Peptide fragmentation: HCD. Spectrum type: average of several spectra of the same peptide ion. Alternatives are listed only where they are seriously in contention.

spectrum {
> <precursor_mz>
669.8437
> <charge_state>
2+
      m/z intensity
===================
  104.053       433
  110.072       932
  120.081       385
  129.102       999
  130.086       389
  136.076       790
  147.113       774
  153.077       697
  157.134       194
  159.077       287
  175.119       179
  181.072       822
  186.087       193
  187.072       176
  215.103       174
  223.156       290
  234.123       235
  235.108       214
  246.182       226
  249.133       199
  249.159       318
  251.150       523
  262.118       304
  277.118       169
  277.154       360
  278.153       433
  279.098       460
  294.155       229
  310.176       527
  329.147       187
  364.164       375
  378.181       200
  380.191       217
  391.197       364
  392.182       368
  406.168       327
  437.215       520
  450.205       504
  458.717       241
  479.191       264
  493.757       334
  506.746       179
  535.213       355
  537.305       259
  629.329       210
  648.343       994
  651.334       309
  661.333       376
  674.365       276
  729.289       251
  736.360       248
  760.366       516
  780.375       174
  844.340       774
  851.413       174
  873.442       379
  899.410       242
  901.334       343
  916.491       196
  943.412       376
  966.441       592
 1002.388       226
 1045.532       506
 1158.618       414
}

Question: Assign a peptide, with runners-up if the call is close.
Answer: [Carbamyl]-HLEELHNLYK [0.99]

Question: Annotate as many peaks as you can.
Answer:
129.102,y1-H2O
110.072,Imm-H
181.072,b1
136.076,Imm-Y
147.113,y1
153.077,a1
310.176,y2
1045.532,y8
450.205,b7-NH3^2
1158.618,y9
130.086,y1-NH3
661.333,precursor-NH3^2
391.197,internal-NLY
674.365,y5
537.305,y4
899.410,b7-NH3
458.717,b7^2
294.155,b2
380.191,internal-ELH
916.491,y7
506.746,b8-NH3^2

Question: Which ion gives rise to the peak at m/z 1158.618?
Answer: m/z 1158.618 = y9; the last 9 residues (LEELHNLYK), charge 1+.

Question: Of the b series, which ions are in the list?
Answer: b1, b2 and b7.